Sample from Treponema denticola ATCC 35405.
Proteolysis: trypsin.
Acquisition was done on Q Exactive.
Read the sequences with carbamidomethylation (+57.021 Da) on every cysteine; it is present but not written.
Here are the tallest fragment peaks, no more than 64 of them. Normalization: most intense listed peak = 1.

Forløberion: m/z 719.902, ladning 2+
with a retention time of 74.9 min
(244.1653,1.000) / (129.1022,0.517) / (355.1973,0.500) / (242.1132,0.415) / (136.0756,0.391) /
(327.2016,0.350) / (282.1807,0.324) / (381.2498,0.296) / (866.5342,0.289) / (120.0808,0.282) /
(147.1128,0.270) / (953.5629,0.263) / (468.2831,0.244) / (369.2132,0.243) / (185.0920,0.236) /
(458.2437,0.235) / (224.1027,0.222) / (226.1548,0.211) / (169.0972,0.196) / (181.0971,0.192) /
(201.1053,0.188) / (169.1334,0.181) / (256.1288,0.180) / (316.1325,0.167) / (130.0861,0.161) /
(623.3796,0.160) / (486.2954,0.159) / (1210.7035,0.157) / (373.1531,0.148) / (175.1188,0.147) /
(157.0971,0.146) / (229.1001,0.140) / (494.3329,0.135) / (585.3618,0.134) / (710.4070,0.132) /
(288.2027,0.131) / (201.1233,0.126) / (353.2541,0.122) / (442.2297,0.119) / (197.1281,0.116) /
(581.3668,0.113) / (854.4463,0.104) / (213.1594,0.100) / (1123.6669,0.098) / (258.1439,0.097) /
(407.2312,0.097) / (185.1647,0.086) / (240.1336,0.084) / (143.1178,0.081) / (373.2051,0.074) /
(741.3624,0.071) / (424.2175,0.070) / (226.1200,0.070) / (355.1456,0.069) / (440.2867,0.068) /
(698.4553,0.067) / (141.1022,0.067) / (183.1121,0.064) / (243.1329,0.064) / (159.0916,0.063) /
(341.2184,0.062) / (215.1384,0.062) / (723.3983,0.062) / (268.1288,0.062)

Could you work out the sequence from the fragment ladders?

The precursor ion at m/z 719.902 carries charge 2+, so its neutral mass is 1437.789 Da.

y series, C-terminal end first, starting from the mass of water plus a proton (19.018):
y1 147.1128: +128.0950 = K
y2 244.1653: +97.0525 = P
y3 373.2051: +129.0398 = E
y4 486.2954: +113.0903 = L/I
y5 585.3618: +99.0664 = V
y6 698.4553: +113.0935 = L/I
y8 866.5342: +168.0789 = a gap (could be A + P, in either order)
y9 953.5629: +87.0287 = S
y11 1123.6669: +170.1040 = a gap (could be A + V, or G + L/I, in either order)
y12 1210.7035: +87.0366 = S
Final y -> MH+: 228.09 = a gap (could be D + L/I, or E + V, or M + P, or N + N, in either order)

The b series is read from the N-terminus and starts from a proton (1.007):
b2 229.1001: +228.0928 = a gap (could be D + L/I, or E + V, or M + P, or N + N, in either order)
b3 316.1325: +87.0324 = S
b4 373.1531: +57.0206 = G
b? 741.3624: +368.2093 = a stretch of undetermined residues
b? 854.4463: +113.0839 = L/I

Across the two ladders, b 373.1531 to the complement of y 953.5629: 113.09 = L/I

Sequence with mass gaps: {228.0928}SGLS{168.0789}LVLEPK. L stands for leucine or isoleucine, which have the same mass.

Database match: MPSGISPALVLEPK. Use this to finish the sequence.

MP weighs 228.093, for the gap of 228.0928.
PA weighs 168.090, for the gap of 168.0789.
Peptide mass: 1437.790 Da (calculated).

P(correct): 0.99
Peaks accounted for: {"y1-H2O": 129.1022, "y1-NH3": 130.0861, "y1": 147.1128, "a2": 201.1053, "internal PSG-H2O": 224.1027, "y2-H2O": 226.1548, "b2": 229.1001, "internal SGI-H2O": 240.1336, "internal PSG": 242.1132, "y2": 244.1653, "internal SPA": 256.1288, "internal SGI": 258.1439, "internal PAL": 282.1807, "b3": 316.1325, "b4-H2O": 355.1456, "y3-H2O": 355.1973, "internal ISPA": 369.2132, "b4": 373.1531, "y3": 373.2051, "internal PALV": 381.2498, "internal PSGIS": 442.2297, "y4-H2O": 468.2831, "y4": 486.2954, "internal PALVL": 494.3329, "y5": 585.3618, "internal PALVLE": 623.3796, "y6": 698.4553, "b8": 741.3624, "b9": 854.4463, "y8": 866.5342, "y9": 953.5629, "y11": 1123.6669, "y12": 1210.7035}